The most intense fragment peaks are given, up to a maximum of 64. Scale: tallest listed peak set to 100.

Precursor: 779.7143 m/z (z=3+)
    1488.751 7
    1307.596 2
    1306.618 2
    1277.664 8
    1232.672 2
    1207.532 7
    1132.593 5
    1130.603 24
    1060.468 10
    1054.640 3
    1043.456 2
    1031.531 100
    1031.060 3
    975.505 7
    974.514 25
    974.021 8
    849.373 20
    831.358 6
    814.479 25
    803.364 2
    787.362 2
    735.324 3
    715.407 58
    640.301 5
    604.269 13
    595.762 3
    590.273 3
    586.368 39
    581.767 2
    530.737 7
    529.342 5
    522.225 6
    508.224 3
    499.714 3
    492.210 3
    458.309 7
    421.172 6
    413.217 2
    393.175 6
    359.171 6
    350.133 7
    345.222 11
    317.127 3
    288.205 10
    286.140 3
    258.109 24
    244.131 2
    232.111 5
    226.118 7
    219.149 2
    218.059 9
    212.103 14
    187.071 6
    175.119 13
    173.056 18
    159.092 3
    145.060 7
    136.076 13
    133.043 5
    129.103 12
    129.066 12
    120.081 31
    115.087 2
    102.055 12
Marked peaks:
| m/z | ion |
|---|---|
| 102.055 | Imm-E |
| 120.081 | Imm-F |
| 129.066 | internal GA |
| 133.043 | Imm-C(cam) |
| 136.076 | Imm-Y |
| 175.119 | y(1)+ |
| 187.071 | internal AD |
| 212.103 | internal NP |
| 218.059 | internal GC[Carbamidomethyl] |
| 244.131 | internal DK |
| 258.109 | b(3)+ |
| 286.140 | internal VEG |
| 288.205 | y(2)+ |
| 317.127 | internal VGC[Carbamidomethyl] |
| 345.222 | y(3)+ |
| 350.133 | internal YAD |
| 359.171 | internal PNF |
| 393.175 | a(4)+ |
| 421.172 | b(4)+ |
| 458.309 | y(4)+ |
| 492.210 | b(5)+ |
| 522.225 | b(10)-NH3++ |
| 529.342 | y(5)+ |
| 530.737 | b(10)++ |
| 586.368 | y(6)+ |
| 595.762 | b(11)-NH3++ |
| 604.269 | b(11)++ |
| 715.407 | y(7)+ |
| 735.324 | b(7)+ |
| 803.364 | b(15)-NH3++ |
| 814.479 | y(8)+ |
| 831.358 | b(8)-H2O+ |
| 849.373 | b(8)+ |
| 974.514 | y(9)+ |
| 1031.531 | y(10)+ |
| 1043.456 | b(10)-NH3+ |
| 1060.468 | b(10)+ |
| 1130.603 | y(11)+ |
| 1207.532 | b(11)+ |
| 1277.664 | y(12)+ |
| 1306.618 | b(12)+ |
| 1488.751 | y(14)+ |
Assignment: GGE[Methyl]YADKNPNFVGC[Carbamidomethyl]VEGALGIR 75%; another sequence or form 25%
Measured neutral mass: 2336.121 Da

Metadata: enzyme=trypsin. For these measurements the instrument was Q Exactive.